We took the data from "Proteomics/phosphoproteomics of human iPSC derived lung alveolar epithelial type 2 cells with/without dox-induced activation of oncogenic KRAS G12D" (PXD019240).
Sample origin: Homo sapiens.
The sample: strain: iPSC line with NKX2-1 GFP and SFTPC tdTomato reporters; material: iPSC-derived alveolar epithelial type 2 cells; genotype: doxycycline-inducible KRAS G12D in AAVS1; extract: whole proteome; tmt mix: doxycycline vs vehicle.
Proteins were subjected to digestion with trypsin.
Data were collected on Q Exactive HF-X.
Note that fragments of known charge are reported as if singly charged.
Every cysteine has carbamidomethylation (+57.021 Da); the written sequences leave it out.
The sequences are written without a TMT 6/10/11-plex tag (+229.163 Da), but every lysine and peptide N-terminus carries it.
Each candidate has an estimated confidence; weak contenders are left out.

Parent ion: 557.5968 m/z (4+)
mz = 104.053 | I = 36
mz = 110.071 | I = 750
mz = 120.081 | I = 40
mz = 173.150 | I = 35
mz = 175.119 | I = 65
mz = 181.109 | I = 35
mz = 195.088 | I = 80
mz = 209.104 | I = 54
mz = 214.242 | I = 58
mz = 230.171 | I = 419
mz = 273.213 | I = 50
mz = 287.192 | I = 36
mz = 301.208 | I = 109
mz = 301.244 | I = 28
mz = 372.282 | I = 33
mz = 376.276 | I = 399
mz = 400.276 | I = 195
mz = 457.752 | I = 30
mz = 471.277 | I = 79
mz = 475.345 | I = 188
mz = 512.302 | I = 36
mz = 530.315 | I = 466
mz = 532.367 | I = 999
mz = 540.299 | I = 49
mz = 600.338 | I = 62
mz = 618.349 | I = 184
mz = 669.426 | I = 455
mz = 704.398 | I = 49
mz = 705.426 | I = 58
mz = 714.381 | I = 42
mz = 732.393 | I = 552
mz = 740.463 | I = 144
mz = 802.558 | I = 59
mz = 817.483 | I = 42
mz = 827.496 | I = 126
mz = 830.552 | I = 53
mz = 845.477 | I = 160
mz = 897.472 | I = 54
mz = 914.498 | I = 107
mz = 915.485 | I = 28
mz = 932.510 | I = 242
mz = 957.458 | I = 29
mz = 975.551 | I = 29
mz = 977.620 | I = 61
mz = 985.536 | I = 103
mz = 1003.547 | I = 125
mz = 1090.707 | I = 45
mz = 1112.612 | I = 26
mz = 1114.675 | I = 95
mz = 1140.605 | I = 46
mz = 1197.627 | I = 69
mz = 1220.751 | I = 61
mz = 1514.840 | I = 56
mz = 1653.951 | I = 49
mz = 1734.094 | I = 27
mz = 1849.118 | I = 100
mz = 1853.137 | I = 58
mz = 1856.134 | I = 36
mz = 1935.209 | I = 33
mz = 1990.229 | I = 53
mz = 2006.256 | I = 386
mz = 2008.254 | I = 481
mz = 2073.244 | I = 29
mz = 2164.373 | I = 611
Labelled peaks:
imm M	104.053
imm F	120.081
intact tag	230.171
b1	287.192
y1	376.276
a4	802.558
b4	830.552
b5	977.620
b6	1090.707
Sequences that fit: {"GKSVFLEQM(+15.99)KK": "90%"}
Monoisotopic mass: 2226.3581 Da; Explained intensity: 12%; Backbone bonds with an ion: 5 of 10; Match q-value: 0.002; Source protein: eIF5-mimic protein 2 (BZW1, Q7L1Q6); Residues: 389-399; Neutral mass: 2226.358 Da